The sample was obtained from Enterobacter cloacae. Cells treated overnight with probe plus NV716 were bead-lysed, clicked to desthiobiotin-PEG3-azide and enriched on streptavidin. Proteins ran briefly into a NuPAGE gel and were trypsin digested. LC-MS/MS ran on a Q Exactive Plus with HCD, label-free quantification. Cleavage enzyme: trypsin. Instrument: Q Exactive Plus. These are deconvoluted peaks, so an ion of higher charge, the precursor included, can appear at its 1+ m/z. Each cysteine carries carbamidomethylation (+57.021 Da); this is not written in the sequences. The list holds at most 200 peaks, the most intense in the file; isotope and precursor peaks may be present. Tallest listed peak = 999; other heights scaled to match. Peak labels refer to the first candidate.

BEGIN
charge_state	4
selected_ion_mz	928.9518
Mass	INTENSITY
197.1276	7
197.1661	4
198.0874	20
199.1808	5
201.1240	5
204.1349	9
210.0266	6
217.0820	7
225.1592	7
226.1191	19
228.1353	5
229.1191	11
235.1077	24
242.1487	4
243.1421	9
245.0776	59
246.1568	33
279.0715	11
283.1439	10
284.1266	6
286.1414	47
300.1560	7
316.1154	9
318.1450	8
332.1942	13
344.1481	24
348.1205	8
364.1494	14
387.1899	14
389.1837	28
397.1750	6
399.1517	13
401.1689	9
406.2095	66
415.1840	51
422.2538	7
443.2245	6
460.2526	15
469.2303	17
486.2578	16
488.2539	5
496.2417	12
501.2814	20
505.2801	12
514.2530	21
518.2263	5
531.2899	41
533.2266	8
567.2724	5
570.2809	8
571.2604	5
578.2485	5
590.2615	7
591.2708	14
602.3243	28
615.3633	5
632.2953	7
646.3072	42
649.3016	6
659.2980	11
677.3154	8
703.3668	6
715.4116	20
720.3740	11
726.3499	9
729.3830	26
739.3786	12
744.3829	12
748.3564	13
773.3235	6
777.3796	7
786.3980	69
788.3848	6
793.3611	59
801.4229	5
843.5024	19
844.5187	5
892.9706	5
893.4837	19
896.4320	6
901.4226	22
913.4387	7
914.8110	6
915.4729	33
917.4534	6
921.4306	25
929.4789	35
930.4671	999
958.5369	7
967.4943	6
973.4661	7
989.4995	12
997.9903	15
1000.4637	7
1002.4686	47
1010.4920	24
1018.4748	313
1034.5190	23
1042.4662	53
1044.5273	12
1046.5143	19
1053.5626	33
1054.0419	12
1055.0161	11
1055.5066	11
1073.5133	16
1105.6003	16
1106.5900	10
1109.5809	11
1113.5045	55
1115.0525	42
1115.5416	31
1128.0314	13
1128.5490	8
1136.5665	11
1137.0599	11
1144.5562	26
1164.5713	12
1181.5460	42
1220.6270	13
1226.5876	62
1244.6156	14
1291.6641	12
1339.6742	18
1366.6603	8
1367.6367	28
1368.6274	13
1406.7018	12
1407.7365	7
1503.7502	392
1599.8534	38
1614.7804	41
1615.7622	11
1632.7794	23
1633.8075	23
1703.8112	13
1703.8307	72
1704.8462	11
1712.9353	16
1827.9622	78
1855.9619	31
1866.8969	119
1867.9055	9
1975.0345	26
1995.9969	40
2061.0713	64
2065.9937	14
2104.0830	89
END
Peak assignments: 246.1568 (y2+), 793.3611 (y7+), 921.4306 (y8+), 1018.4748 (y9+), 1181.5460 (y10+), 591.2708 (y10++), 235.1077 (b2+), 406.2095 (b3+), 505.2801 (b4+), 843.5024 (b7+), 422.2538 (b7++), 1599.8534 (b14+), 1712.9353 (b15+), 1827.9622 (b16+), 1975.0345 (b17+), 2104.0830 (b18+), 571.2604 (y5-H2O+), 1000.4637 (y9-H2O+), 389.1837 (b3-NH3+), 488.2539 (b4-NH3+), 615.3633 (b5-H2O+), 1339.6742 (b23-NH3++), 242.1487 (int GLA), 286.1414 (int DGL), 300.1560 (int AID), 316.1154 (int EGE), 415.1840 (int EDGL), 518.2263 (int EYPQ), 726.3499 (int PIRDED), 844.5187 (b7+ isotope)
Proposed peptides:
* YAK(carb)VKPIRDEDGLAIDFEIEGEYPQFGNNDAR (75%)
* (carb)-YAKVKPIRDEDGLAIDFEIEGEYPQFGNNDAR (15%)